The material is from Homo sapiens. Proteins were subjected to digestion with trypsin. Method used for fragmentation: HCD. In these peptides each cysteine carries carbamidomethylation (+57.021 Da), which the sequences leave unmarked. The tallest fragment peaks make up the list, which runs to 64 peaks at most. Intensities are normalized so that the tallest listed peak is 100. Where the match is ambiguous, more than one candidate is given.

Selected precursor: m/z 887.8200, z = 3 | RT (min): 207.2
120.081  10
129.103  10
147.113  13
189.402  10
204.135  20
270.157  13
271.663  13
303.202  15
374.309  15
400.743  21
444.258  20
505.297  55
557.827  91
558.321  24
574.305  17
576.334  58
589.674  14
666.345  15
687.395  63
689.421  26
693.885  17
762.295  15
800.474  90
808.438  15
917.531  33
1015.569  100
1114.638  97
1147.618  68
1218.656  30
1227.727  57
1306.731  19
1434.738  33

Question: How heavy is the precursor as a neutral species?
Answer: From (m/z − 1.00728) × 3 we get 2660.438 Da.

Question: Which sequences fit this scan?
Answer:
#1 RAAFQIISQVISEATEQ[Deamidated]VLATTVGK, probability 0.99

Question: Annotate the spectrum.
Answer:
  120.08 Imm-F
  129.10 y1-H2O
  147.11 y1
  204.14 y2
  303.20 y3
  400.74 b7++
  444.26 b8++
  505.30 y5
  557.83 b10++
  558.32 y6-H2O
  574.31 b5
  576.33 y6
  687.40 b6
  689.42 y7
  800.47 b7
  808.44 b15++
  917.53 y9
  1015.57 b9
  1114.64 b10
  1147.62 y11
  1218.66 y12
  1227.73 b11
  1434.74 y14

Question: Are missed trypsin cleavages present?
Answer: Missed cleavages: 1; C-terminal to R1.

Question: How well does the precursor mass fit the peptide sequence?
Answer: The theoretical value, m/z 887.8201, yields a relative error of -0.1 ppm.